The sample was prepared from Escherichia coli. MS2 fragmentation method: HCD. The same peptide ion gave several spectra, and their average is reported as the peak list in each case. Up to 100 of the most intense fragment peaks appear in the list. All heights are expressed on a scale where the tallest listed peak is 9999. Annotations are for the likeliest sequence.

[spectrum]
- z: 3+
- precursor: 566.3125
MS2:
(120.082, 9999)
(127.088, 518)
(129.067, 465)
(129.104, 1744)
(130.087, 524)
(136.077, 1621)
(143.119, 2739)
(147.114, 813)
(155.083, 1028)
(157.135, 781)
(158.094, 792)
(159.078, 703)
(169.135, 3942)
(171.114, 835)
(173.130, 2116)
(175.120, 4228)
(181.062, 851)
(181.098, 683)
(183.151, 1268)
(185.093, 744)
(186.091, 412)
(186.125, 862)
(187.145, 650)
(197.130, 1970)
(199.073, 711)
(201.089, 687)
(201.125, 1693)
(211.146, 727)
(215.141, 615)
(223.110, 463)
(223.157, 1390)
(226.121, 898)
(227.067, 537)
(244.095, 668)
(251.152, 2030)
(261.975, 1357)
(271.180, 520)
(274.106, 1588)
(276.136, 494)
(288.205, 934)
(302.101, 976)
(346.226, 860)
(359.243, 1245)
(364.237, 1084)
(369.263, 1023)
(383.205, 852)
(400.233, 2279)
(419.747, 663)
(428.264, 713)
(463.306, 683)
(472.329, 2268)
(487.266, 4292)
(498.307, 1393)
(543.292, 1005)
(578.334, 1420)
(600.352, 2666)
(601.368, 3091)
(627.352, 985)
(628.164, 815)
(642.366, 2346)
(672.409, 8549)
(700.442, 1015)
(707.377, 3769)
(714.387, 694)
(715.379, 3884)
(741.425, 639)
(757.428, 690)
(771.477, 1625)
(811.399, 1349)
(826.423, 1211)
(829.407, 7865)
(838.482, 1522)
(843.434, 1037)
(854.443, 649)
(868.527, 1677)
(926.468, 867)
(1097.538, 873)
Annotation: 175.12 y1 +R | 288.21 y2 +L | 359.24 y3 +A | 472.33 y4 +L | 601.37 y5 +E | 672.41 y6 +A | 771.48 y7 +V | 868.53 y8 +P | 369.26 b3 +RLV | 498.31 b4 +E | 627.35 b5 +E | 714.39 b6 +S | 829.41 b7 +D | 926.47 b8 +P | 158.09 y1-NH3 | 271.18 y2-NH3 | 127.09 b2-NH3++ | 811.40 b7-H2O
Candidate: RLVEESDPVAELALR (0.99)
Modifications: none | Share of listed intensity explained: 32% | Bond coverage: 12 of 14 | From protein: Fructokinase (mak, P23917) | Residues: 212-226